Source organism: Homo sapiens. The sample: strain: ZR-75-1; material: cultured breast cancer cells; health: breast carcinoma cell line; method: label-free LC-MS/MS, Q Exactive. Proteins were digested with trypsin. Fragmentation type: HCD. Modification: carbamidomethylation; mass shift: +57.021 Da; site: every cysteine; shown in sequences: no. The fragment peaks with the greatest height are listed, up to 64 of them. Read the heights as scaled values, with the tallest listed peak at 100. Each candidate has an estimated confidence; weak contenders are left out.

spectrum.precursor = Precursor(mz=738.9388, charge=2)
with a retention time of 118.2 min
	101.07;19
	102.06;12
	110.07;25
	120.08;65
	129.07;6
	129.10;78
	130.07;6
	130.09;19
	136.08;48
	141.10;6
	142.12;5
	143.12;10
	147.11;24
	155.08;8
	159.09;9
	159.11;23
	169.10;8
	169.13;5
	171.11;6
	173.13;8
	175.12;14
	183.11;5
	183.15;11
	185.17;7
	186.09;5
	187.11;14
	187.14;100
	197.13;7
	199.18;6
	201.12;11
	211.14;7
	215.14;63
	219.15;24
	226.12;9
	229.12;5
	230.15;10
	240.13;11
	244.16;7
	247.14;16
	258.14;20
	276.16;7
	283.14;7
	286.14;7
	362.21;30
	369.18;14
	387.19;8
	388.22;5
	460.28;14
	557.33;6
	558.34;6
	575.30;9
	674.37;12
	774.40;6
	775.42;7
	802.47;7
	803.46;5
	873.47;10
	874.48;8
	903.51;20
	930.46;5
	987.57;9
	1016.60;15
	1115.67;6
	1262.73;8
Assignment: TIFVLTKVDLAEK, secure, 99%
Modifications: none
Formula: C69H117N15O20
Theoretical neutral mass: 1475.8599 Da
Error: +2.1 ppm
Intensity explained: 61%
Backbone bonds with an ion: 10 of 12
Fragment annotation: [(102.06, "E immonium"), (120.08, "F immonium"), (129.10, "y1-18"), (130.09, "y1-17"), (147.11, "y1"), (187.14, "a2"), (197.13, "b2-18"), (201.12, "int DL-28"), (215.14, "b2"), (219.15, "int FV-28"), (229.12, "int DL"), (230.15, "int TK"), (247.14, "int FV"), (258.14, "y2-18"), (276.16, "y2"), (362.21, "b3"), (460.28, "y4"), (557.33, "b10-17(2+)"), (558.34, "y10(2+)"), (575.30, "y5"), (674.37, "y6"), (802.47, "y7"), (903.51, "y8"), (1016.60, "y9"), (1115.67, "y10"), (1262.73, "y11")]